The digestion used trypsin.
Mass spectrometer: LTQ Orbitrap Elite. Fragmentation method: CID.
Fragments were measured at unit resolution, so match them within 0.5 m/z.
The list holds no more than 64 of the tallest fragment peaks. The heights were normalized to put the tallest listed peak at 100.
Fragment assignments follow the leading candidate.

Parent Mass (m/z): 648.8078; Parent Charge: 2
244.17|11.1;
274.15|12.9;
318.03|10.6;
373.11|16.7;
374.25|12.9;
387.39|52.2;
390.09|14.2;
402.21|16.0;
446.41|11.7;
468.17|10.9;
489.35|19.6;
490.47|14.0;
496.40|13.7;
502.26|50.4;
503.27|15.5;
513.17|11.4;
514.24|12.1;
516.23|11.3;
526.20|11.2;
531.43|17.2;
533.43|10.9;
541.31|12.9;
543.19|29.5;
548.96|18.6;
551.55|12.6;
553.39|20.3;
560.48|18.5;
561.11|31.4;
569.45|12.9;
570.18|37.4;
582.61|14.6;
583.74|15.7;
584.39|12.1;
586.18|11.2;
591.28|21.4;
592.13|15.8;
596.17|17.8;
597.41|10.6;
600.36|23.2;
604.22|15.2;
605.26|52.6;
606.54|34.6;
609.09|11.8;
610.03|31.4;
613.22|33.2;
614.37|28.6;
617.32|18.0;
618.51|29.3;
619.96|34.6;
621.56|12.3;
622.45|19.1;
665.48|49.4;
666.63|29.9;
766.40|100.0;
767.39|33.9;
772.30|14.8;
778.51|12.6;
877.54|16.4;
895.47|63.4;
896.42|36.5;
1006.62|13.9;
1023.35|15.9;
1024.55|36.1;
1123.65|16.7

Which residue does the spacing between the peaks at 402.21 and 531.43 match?
The spacing of 129.22 matches glutamate (E), whose residue mass is 129.04.

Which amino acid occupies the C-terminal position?
The residue is arginine (R).

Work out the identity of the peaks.
m/z 766.40: y6+
m/z 895.47: y7+
m/z 387.39: y3+
m/z 502.26: y4+
m/z 665.48: y5+
m/z 570.18: y9++
m/z 896.42: y7+ 13C
m/z 1024.55: y8+
m/z 767.39: y6+ 13C
m/z 613.22: y10++
m/z 531.43: b5+
m/z 402.21: b4+
m/z 1023.35: b9+
m/z 503.27: y4+ 13C
m/z 274.15: y2+
m/z 514.24: b5-NH3+
m/z 513.17: b5-H2O+ or y8++

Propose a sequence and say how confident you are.
1. ASNEETYDLVR (confidence 99%)

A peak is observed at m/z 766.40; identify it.
m/z 766.40 is assigned as y6+, that is, the last 6 residues (TYDLVR), charge 1+.

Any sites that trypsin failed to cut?
None.

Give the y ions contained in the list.
y2, y3, y4, y5, y6, y7, y8, y9 and y10.

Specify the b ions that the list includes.
b4, b5 and b9.